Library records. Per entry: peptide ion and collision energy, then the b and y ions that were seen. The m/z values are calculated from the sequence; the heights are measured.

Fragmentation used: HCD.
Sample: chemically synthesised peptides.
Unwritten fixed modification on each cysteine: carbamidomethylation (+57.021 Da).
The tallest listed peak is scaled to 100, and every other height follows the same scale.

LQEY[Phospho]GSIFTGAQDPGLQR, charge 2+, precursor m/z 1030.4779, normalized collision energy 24
175.119   13 y1
242.150   11 b2
303.178   11 y2
371.193   4 b3
570.336   100 y5
614.222   12 b4
671.244   5 b5
685.363   28 y6
758.276   10 b6
813.421   25 y7
871.360   24 b7
884.458   13 y8
909.907   22 y16(2+)
941.480   44 y9
973.936   5 y17(2+)
1018.428   18 b8
1042.528   54 y10
1119.476   10 b9
1189.596   82 y11
1247.534   12 b11
1302.680   14 y12
1375.593   5 b12
1389.712   5 y13
1446.734   17 y14
1490.620   29 b13

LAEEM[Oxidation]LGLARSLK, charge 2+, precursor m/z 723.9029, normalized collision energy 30
147.113   36 y1
185.128   35 b2
260.197   6 y2
314.171   18 b3
347.229   7 y3
443.214   16 b4
502.800   14 y9(2+)
503.330   10 y4
567.321   30 y10(2+)
574.367   28 y5
590.249   16 b5
631.842   50 y11(2+)
667.361   52 y12(2+)
687.451   13 y6
703.333   5 b6
744.473   100 y7
857.557   56 y8
1004.592   23 y9
1100.577   5 b10
1133.635   24 y10
1187.609   14 b11
1262.677   7 y11
1300.693   18 b12

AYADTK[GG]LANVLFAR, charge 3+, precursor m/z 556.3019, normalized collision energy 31
175.119   22 y1
235.108   52 b2
246.156   13 y2
253.658   2 y4(2+)
306.145   8 b3
393.224   60 y3
506.309   100 y4
573.343   7 y9(2+)
581.299   3 b10(2+)
605.377   27 y5
623.867   23 y10(2+)
716.899   16 y12(2+)
719.420   52 y6
764.357   5 b6
790.457   53 y7
877.441   6 b7
903.541   40 y8
948.479   5 b8
1062.521   7 b9

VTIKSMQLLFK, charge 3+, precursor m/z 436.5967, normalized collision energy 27
147.113   17 y1
201.123   25 b2
294.181   33 y2
394.720   2 b7(2+)
407.265   18 y3
497.791   84 y8(2+)
520.349   21 y4
529.334   2 b5
554.333   42 y9(2+)
604.857   100 y10(2+)
648.408   9 y5
660.375   3 b6
779.448   10 y6
788.433   6 b7
866.480   76 y7
901.518   2 b8
994.575   32 y8

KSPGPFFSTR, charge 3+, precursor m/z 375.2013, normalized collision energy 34
157.097   2 b3(2+)
175.119   91 y1
216.134   5 b2
234.134   2 b5(2+)
255.637   4 y4(2+)
276.167   16 y2
313.187   3 b3
363.199   100 y3
370.208   68 b4
377.698   2 y6(2+)
467.261   9 b5
510.267   82 y4
614.330   7 b6
657.336   20 y5

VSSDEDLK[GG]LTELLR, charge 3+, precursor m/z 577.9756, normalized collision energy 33
175.119   17 y1
187.108   22 b2
288.203   11 y2
389.167   2 b4
401.287   20 y3
493.803   8 y7(2+)
518.209   2 b5
530.330   32 y4
550.345   10 y8(2+)
607.859   3 y9(2+)
631.377   89 y5
633.236   4 b6
672.380   3 y10(2+)
729.894   5 y11(2+)
744.461   100 y6
746.320   3 b7
773.410   13 y12(2+)
816.926   23 y13(2+)
986.599   40 y7
988.458   4 b8
1099.683   9 y8
1214.710   11 y9

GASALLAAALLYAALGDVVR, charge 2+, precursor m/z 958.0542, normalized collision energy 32
175.119   18 y1
216.098   4 b3
274.187   7 y2
287.135   13 b4
373.256   26 y3
400.219   30 b5
488.283   21 y4
513.303   14 b6
545.304   45 y5
584.340   22 b7
655.377   27 b8
658.388   29 y6
726.414   36 b9
729.425   49 y7
800.462   54 y8
839.499   21 b10
952.583   8 b11
963.526   100 y9
1076.610   70 y10
1186.683   2 b13
1189.694   51 y11
1260.731   51 y12
1331.768   45 y13
1402.805   42 y14
1515.889   16 y15

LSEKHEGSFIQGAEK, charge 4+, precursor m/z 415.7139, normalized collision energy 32
147.113   48 y1
201.123   20 b2
202.611   1 y4(2+)
276.155   22 y2
330.166   2 b3
347.193   13 y3
362.685   2 b6(2+)
391.196   8 b7(2+)
404.214   100 y4
434.712   24 b8(2+)
468.743   2 y9(2+)
508.246   37 b9(2+)
516.255   17 y14(3+)
532.273   22 y5
564.788   5 b10(2+)
595.320   2 b5
724.362   3 b6
781.384   5 b7
868.416   16 b8
1015.484   22 b9

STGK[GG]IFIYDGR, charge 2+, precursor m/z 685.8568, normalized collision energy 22
175.119   2 y1
189.087   5 b2
232.140   24 y2
347.167   14 y3
488.246   42 b4
510.231   52 y4
563.306   13 y8(2+)
591.817   69 y9(2+)
601.330   52 b5
623.315   30 y5
642.341   9 y10(2+)
748.399   19 b6
770.383   100 y6
861.483   35 b7
883.467   72 y7
1024.546   9 b8
1125.605   3 y8
1139.573   13 b9
1182.627   10 y9

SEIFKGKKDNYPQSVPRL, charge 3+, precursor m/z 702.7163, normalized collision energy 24
217.082   31 b2
330.166   23 b3
385.256   12 y3
398.737   69 y7(2+)
477.234   8 b4
480.269   8 y8(2+)
484.324   4 y4
517.287   8 b9(2+)
571.356   19 y5
574.309   8 b10(2+)
655.841   96 b11(2+)
658.852   8 y11(2+)
699.415   12 y6
704.367   15 b12(2+)
722.899   4 y12(2+)
751.410   42 y13(2+)
768.396   12 b13(2+)
796.468   100 y7
815.457   23 y14(2+)
861.446   8 b15(2+)
888.991   31 y15(2+)
945.533   8 y16(2+)
959.531   4 y8
1073.574   8 y9
1147.611   4 b10
1310.674   15 b11

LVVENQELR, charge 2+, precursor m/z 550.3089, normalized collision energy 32
175.119   9 y1
213.160   43 b2
288.203   10 y2
312.228   3 b3
417.246   5 y3
444.233   3 y7(2+)
545.304   6 y4
659.347   34 y5
788.390   49 y6
887.458   100 y7
986.527   8 y8

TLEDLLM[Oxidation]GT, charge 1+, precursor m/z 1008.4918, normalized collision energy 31
215.139   58 b2
324.122   28 y3
437.206   30 y4
459.209   100 b4
572.293   66 b5
685.377   27 b6

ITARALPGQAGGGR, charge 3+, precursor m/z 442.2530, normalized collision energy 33
173.595   2 y4(2+)
175.119   12 y1
209.114   3 y5(2+)
215.139   8 b2
232.140   2 y2
257.161   3 b5(2+)
273.143   2 y6(2+)
289.162   12 y3
313.703   2 b6(2+)
346.183   87 y4
350.180   13 y8(2+)
362.229   4 b7(2+)
390.740   2 b8(2+)
417.220   100 y5
442.277   12 b4
490.288   2 b10(2+)
513.314   36 b5
520.291   1 y11(2+)
545.279   15 y6
555.810   33 y12(2+)
575.820   2 b13(2+)
602.300   38 y7
606.334   69 y13(2+)
626.398   90 b6
699.353   26 y8
780.473   44 b8
883.474   2 y10
908.531   13 b9